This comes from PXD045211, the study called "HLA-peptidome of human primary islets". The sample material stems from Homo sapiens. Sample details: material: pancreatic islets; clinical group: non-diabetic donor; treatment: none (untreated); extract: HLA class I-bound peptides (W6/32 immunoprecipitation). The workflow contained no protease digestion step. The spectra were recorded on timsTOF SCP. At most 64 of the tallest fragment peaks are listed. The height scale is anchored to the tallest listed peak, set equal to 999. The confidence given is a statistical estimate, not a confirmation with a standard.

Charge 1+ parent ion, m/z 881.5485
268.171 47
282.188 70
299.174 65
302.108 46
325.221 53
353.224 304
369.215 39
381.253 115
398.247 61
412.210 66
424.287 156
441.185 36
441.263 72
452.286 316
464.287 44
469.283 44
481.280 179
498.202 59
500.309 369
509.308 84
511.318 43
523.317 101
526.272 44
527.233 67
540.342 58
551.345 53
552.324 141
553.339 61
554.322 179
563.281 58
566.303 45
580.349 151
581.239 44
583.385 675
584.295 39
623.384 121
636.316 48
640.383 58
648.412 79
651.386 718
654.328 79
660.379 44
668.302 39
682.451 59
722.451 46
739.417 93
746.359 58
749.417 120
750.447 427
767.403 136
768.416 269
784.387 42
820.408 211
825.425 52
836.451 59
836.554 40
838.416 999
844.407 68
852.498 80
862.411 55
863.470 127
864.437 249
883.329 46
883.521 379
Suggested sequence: AQVPLAAVI, 99%
Mods: none; Calculated monoisotopic mass: 880.5382 Da; Intensity explained: 36%; Cleavages seen: 6 of 8; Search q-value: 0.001; From protein: Protein transport protein Sec24C (SEC24C, P53992); Species: Homo sapiens; Neutral mass: 880.541 Da
Fragment ions: {"583.385": "y6", "682.451": "y7", "299.174": "b3", "509.308": "b5", "580.349": "b6", "651.386": "b7", "750.447": "b8", "623.384": "a7", "722.451": "a8", "282.188": "internal PLA", "353.224": "internal PLAA", "381.253": "internal VPLA", "452.286": "internal PLAAV"}